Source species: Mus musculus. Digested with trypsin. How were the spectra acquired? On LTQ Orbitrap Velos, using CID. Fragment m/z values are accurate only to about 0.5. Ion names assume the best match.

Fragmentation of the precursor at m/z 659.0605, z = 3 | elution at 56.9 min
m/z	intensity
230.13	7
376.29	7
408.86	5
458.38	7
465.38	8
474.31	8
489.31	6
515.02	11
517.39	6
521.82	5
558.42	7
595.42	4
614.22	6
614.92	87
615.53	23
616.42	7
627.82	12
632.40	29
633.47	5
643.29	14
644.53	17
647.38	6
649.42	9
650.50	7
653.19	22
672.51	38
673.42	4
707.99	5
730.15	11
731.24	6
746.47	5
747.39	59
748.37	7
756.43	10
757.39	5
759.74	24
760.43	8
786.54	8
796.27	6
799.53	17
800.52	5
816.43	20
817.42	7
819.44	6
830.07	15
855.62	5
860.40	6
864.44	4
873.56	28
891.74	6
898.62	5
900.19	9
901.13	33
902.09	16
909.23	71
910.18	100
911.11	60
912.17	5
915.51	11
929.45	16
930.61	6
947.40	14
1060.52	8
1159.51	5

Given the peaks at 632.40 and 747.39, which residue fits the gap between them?
Subtraction gives 114.99, which matches the residue mass of aspartate (D) (115.03).

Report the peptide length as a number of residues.
It has 14 residues.

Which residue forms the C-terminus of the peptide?
R, that is, arginine.

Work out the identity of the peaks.
a2 (376.29), y5²⁺ (408.86), y6²⁺ (458.38), b7-H2O²⁺ (465.38), b7²⁺ (474.31), a3 (489.31), y7²⁺ (515.02), b3 (517.39), b8-H2O²⁺ (521.82), y8²⁺ (558.42), y9²⁺ (614.92), b4 (632.40), b4 iso1 (633.47), precursor-H2O³⁺ (653.19), y10²⁺ (672.51), y11²⁺ (730.15), b5 (747.39), b5 iso1 (748.37), y12²⁺ (786.54), y5-NH3 (799.53), y5-NH3 iso1 (800.52), y5 (816.43), y5 iso1 (817.42), y13²⁺ (830.07), b6 (860.40), y6-NH3 (898.62), b13²⁺ (901.13), y6 (915.51), b7-H2O (929.45), b7-H2O iso1 (930.61), b7 (947.40), b8 (1060.52), b9 (1159.51)

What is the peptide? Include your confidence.
(+229.16)-SSLDDLSIVGQVK(+229.16)R
Confidence: very strong, 99%

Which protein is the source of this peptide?
Monoacylglycerol lipase ABHD6 (Abhd6, Q8R2Y0), residues 114 to 127.

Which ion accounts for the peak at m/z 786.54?
The signal at m/z 786.54 corresponds to y12²⁺, namely the last 12 residues (LDDLSIVGQVKR), charge 2+.

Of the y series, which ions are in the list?
y5, y6, y7, y8, y9, y10, y11, y12 and y13.